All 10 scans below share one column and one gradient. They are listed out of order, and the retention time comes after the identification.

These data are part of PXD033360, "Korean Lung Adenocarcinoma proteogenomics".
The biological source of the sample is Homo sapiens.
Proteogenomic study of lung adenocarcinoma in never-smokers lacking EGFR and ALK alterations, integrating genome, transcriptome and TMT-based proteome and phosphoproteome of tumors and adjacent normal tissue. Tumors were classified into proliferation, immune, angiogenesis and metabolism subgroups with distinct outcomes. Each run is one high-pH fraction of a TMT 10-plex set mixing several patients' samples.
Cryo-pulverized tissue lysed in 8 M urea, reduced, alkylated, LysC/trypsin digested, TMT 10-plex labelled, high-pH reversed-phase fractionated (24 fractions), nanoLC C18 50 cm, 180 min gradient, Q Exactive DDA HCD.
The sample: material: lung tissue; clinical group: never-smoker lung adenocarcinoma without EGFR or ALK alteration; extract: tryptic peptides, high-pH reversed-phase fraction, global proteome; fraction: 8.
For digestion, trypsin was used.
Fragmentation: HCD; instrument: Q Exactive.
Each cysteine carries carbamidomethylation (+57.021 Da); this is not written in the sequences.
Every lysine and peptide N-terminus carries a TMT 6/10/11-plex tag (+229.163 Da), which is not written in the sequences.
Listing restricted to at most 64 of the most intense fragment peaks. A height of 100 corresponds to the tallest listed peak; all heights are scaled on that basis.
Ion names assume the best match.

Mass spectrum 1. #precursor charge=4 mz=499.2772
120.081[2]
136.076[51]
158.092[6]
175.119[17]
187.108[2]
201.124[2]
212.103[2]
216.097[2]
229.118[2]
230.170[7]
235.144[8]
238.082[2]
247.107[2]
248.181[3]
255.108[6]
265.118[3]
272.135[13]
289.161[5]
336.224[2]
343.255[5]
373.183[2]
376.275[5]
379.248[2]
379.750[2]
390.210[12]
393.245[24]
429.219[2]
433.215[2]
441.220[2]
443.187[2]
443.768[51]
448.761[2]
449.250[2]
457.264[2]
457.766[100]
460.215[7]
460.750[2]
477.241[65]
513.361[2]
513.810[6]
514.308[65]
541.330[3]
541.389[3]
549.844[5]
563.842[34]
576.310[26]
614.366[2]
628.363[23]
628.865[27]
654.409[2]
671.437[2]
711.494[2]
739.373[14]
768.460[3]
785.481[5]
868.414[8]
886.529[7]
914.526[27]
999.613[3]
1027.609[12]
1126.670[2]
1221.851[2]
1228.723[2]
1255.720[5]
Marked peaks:
175.12	y1
289.16	y2
390.21	y3
477.24	y4
576.31	y5
739.37	y6
868.41	y7
671.44	b4
336.22	b4^2
785.48	b5
393.25	b5^2
914.53	b6
457.77	b6^2
1027.61	b7
514.31	b7^2
1126.67	b8
563.84	b8^2
1255.72	b9
628.36	b9^2
158.09	y1-NH3
272.14	y2-NH3
373.18	y3-NH3
460.22	y4-NH3
541.33	b3-NH3
654.41	b4-NH3
768.46	b5-NH3
448.76	b6-H2O^2
449.25	b6-NH3^2
886.53	a6
999.61	a7
187.11	int. VS
201.12	int. VE-CO
216.10	int. TN
229.12	int. VE
136.08	Imm-Y
230.17	tag ion
628.87	b9^2 M+1
Rank 1: RATLNELVEYVSTNR
How sure: firm
Retention time: 155.2 min

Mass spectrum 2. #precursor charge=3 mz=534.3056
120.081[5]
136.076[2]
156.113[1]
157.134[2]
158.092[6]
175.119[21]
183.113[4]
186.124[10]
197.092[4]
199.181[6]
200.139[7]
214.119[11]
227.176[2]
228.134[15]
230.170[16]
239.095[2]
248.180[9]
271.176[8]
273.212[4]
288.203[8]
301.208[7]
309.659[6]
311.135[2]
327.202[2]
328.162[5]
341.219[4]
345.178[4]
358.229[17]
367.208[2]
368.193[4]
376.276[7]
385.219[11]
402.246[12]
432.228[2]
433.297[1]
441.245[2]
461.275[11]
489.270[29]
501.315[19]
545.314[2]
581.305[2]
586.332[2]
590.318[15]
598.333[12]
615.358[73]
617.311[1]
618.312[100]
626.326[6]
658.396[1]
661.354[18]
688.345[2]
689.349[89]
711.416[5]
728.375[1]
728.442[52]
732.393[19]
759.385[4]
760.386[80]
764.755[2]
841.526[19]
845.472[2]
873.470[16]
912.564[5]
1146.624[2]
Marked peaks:
175.12	y1
288.20	y2
402.25	y3
501.32	y4
615.36	y5
728.44	y6
841.53	y7
912.56	y8
301.21	b1
358.23	b2
489.27	b3
618.31	b4
689.35	b5
760.39	b6
873.47	b7
158.09	y1-NH3
271.18	y2-NH3
385.22	y3-NH3
598.33	y5-NH3
711.42	y6-NH3
273.21	a1
461.28	a3
590.32	a4
661.35	a5
732.39	a6
845.47	a7
186.12	int. NV-CO
199.18	int. LL-CO
200.14	int. LN-CO
214.12	int. NV
227.18	int. LL
228.13	int. LN
327.20	int. LNV
328.16	int. NVN
341.22	int. LLN
441.25	int. LNVN
230.17	tag ion
Rank 1: AGMEAALLNVNLR
How sure: firm
Retention time: 160.1 min

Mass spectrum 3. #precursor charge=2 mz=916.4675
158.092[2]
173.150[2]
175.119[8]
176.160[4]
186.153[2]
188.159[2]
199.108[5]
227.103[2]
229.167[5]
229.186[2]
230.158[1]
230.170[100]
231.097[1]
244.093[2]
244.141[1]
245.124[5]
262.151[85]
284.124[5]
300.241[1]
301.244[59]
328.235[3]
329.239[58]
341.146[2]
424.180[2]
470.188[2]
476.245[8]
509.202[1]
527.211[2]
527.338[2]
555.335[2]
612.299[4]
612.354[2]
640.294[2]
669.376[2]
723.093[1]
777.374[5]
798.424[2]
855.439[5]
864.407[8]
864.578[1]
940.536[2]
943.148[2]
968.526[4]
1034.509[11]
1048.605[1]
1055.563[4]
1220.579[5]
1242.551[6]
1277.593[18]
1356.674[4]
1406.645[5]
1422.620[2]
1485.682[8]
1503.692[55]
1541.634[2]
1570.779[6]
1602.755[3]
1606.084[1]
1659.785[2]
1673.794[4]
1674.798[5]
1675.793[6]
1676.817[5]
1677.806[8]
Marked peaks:
175.12	y1
262.15	y2
476.25	y4
777.37	y7
864.41	y8
1034.51	y10
1220.58	y12
1277.59	y13
1406.65	y14
1503.69	y15
329.24	b1
555.34	b3
612.35	b4
669.38	b5
798.42	b6
855.44	b7
968.53	b8
1055.56	b9
1356.67	b12
1570.78	b14
158.09	y1-NH3
244.14	y2-H2O
245.12	y2-NH3
1485.68	y15-H2O
301.24	a1
527.34	a3
940.54	a8
199.11	int. PE-CO
227.10	int. PE
231.10	int. TE
244.09	int. EGG
284.12	int. PEG
341.15	int. PEGG
470.19	int. PEGGE
527.21	int. PEGGEG
230.17	tag ion
Rank 1: VPEGGEGISATEVDSR
How sure: firm
Retention time: 120.9 min

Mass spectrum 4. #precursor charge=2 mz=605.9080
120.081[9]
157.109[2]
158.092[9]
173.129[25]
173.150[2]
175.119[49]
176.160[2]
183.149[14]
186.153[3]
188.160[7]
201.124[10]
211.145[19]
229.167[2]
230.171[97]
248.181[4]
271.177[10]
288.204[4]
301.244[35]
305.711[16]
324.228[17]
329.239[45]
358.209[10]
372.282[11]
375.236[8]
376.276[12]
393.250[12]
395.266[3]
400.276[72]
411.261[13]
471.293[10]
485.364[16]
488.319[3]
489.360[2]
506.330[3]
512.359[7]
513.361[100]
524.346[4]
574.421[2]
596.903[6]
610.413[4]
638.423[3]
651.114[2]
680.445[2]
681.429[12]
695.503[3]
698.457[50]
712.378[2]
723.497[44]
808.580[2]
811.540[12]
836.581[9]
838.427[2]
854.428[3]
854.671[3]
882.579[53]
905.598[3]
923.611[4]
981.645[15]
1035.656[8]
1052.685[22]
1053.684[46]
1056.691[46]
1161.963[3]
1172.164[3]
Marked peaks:
175.12	y1
288.20	y2
375.24	y3
488.32	y4
698.46	y6
811.54	y7
882.58	y8
329.24	b1
400.28	b2
513.36	b3
610.41	b4
723.50	b5
836.58	b6
923.61	b7
157.11	y1-H2O
158.09	y1-NH3
271.18	y2-NH3
358.21	y3-NH3
471.29	y4-NH3
680.45	y6-H2O
681.43	y6-NH3
905.60	b7-H2O
301.24	a1
372.28	a2
485.36	a3
695.50	a5
596.90	p-H2O^2
173.13	int. LS-CO
183.15	int. IP-CO
201.12	int. LS
211.15	int. IP
324.23	int. IPL
395.27	int. AIPL
411.26	int. PLLS
524.35	int. PLLSI
230.17	tag ion
Rank 1: VAIPLLSIR
How sure: firm
Retention time: 167.9 min

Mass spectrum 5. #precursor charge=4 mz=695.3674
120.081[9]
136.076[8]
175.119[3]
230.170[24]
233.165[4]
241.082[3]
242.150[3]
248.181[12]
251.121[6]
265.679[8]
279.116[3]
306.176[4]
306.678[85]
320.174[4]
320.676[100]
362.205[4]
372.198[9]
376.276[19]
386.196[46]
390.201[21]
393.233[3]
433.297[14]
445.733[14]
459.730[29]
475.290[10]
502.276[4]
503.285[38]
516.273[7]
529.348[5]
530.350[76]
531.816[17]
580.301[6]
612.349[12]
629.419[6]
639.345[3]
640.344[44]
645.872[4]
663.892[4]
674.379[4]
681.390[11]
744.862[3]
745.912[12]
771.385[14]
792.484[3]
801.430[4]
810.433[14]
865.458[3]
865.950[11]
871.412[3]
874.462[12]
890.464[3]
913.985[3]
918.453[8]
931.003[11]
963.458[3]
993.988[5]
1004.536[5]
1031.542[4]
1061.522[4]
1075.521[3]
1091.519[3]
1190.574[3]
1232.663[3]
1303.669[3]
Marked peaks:
376.28	y1
433.30	y2
530.35	y3
265.68	y3^2
629.42	y4
792.48	y5
531.82	y7^2
645.87	y9^2
681.39	y10^2
745.91	y11^2
810.43	y12^2
874.46	y13^2
931.00	y14^2
1004.54	y15^2
390.20	b1
503.29	b2
640.34	b3
320.68	b3^2
771.39	b4
386.20	b4^2
918.45	b5
459.73	b5^2
1031.54	b6
516.27	b6^2
580.30	b7^2
744.86	b10^2
993.99	b14^2
1075.52	b15^2
801.43	y12-H2O^2
865.46	y13-H2O^2
865.95	y13-NH3^2
362.21	a1
475.29	a2
612.35	a3
890.46	a5
242.15	int. LQ
251.12	int. MF-CO
279.12	int. MF
120.08	Imm-F
136.08	Imm-Y
230.17	tag ion
Rank 1: CLHMFLQEEAIDRNYVPGK
How sure: firm
Retention time: 148.6 min

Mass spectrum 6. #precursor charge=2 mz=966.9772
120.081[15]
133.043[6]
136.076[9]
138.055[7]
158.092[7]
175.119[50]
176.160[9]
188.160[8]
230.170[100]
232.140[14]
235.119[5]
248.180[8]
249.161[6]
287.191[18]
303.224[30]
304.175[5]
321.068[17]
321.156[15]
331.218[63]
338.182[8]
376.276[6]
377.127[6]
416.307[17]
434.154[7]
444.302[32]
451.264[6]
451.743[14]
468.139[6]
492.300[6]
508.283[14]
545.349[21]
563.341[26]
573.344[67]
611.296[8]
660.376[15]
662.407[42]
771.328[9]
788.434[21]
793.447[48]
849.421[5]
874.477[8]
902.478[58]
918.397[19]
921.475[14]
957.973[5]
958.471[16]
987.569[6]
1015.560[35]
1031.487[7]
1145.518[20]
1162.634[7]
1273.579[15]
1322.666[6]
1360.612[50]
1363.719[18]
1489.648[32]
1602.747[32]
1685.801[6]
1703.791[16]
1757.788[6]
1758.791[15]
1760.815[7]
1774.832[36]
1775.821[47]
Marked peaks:
175.12	y1
338.18	y2
451.26	y3
611.30	y4
771.33	y5
918.40	y6
1031.49	y7
1145.52	y8
1273.58	y9
1360.61	y10
1489.65	y11
1602.75	y12
331.22	b1
444.30	b2
573.34	b3
660.38	b4
788.43	b5
902.48	b6
1015.56	b7
1162.63	b8
1322.67	b9
158.09	y1-NH3
321.16	y2-NH3
303.22	a1
416.31	a2
545.35	a3
874.48	a6
987.57	a7
957.97	p-H2O^2
958.47	p-NH3^2
321.07	int. CC
434.15	int. CCL
468.14	int. FCC
120.08	Imm-F
133.04	Imm-C(cam)
136.08	Imm-Y
230.17	tag ion
Rank 1: TLESQNLFCCLYR
How sure: firm
Likely also present: YVAVMPPHIGDQPLTGAYTVTLDGR (3+, m/z 967.51): y2 232.14, b2 492.30, b3 563.34, b4 662.41, b5 793.45, y13 1363.72
Retention time: 161.5 min

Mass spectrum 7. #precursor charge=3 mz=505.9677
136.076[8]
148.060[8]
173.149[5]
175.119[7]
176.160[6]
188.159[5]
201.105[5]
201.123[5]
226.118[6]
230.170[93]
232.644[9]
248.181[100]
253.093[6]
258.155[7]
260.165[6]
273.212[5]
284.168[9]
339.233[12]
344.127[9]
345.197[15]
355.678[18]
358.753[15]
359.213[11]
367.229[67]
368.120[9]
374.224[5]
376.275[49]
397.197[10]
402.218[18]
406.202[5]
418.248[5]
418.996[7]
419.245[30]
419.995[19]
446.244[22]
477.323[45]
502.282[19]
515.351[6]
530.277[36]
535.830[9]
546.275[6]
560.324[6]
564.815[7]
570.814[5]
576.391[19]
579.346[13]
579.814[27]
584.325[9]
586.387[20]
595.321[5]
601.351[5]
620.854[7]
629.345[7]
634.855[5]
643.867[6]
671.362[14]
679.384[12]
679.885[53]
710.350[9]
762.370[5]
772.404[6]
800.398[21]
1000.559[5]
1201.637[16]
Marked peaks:
376.28	y1
358.75	y4^2
535.83	y7^2
579.35	y8^2
359.21	b1
446.24	b2
671.36	b4
800.40	b5
570.81	b8^2
515.35	y2-NH3
586.39	y3-NH3
418.25	a2
772.40	a5
230.17	tag ion
Rank 1: ESPQEIARK
How sure: firm
Retention time: 94.4 min

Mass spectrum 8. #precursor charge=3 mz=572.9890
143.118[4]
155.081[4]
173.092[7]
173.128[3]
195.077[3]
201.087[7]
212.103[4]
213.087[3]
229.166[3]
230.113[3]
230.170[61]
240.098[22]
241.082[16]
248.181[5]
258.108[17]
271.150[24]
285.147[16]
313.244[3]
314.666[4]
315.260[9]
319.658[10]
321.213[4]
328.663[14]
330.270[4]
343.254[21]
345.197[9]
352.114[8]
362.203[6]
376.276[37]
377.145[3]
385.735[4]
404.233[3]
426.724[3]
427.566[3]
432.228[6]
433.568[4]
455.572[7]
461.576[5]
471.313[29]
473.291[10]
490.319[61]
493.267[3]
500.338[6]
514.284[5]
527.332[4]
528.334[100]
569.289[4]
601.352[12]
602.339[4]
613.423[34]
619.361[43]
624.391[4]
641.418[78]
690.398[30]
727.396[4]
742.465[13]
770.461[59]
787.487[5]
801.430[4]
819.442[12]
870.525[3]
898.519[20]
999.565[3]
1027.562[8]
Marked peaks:
376.28	y1
490.32	y2
619.36	y3
690.40	y4
819.44	y5
343.25	b1
471.31	b2
528.33	b3
641.42	b4
770.46	b5
898.52	b6
1027.56	b7
473.29	y2-NH3
601.35	y3-H2O
602.34	y3-NH3
801.43	y5-H2O
624.39	b4-NH3
315.26	a1
500.34	a3
613.42	a4
742.47	a5
870.53	a6
999.57	a7
173.09	int. EA-CO
201.09	int. EA
230.11	int. EQ-CO
240.10	int. EQ-H2O
258.11	int. EQ
230.17	tag ion
Rank 1: LQGLEQEAENK
How sure: firm
Retention time: 139.6 min

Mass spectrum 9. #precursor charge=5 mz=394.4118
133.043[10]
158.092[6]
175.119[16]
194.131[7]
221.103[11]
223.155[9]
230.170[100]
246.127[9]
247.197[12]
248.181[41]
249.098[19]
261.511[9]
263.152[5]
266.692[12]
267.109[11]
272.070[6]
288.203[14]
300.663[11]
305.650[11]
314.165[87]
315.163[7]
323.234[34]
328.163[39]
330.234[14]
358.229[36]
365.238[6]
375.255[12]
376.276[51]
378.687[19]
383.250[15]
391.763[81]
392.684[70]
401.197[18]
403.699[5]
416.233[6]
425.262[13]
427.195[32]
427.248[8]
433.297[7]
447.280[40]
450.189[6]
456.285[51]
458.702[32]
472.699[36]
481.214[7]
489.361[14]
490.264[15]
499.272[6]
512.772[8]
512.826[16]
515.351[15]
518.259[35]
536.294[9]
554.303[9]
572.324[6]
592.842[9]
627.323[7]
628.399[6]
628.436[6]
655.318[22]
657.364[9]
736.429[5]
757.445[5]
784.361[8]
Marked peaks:
376.28	y1
266.69	y2^2
323.23	y3^2
391.76	y4^2
261.51	y4^3
456.29	y5^2
512.83	y6^2
592.84	y7^2
657.36	y8^2
358.23	b1
518.26	b2
655.32	b3
328.16	b3^2
784.36	b4
392.68	b4^2
472.70	b5^2
515.35	y2-NH3
628.44	y3-NH3
383.25	y4-NH3^2
447.28	y5-H2O^2
330.23	a1
490.26	a2
627.32	a3
249.10	int. HE-H2O
267.11	int. HE
536.29	int. EHIR
133.04	Imm-C(cam)
230.17	tag ion
Rank 1: QCHECIEHIRK
How sure: firm
Retention time: 78.7 min

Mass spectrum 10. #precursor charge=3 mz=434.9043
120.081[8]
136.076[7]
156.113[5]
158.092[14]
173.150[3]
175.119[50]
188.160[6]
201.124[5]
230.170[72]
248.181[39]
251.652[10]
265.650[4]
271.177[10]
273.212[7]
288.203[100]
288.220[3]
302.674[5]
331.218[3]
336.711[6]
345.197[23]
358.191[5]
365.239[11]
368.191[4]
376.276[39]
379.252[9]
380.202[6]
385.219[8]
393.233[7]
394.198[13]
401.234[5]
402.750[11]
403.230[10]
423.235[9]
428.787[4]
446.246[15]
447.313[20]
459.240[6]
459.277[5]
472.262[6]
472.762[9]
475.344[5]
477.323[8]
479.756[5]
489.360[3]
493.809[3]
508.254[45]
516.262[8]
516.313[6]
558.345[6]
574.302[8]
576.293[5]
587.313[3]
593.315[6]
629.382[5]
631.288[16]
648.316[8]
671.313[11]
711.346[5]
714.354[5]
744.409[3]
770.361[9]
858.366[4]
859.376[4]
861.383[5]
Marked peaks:
175.12	y1
288.20	y2
403.23	y3
516.31	y4
336.71	y5^2
479.76	y8^2
345.20	b1
459.24	b2
516.26	b3
631.29	b4
394.20	b5^2
508.25	b7^2
158.09	y1-NH3
271.18	y2-NH3
385.22	y3-H2O
770.36	b5-NH3
230.17	tag ion
Rank 1: DNGDRIDLR
How sure: firm
Retention time: 92.4 min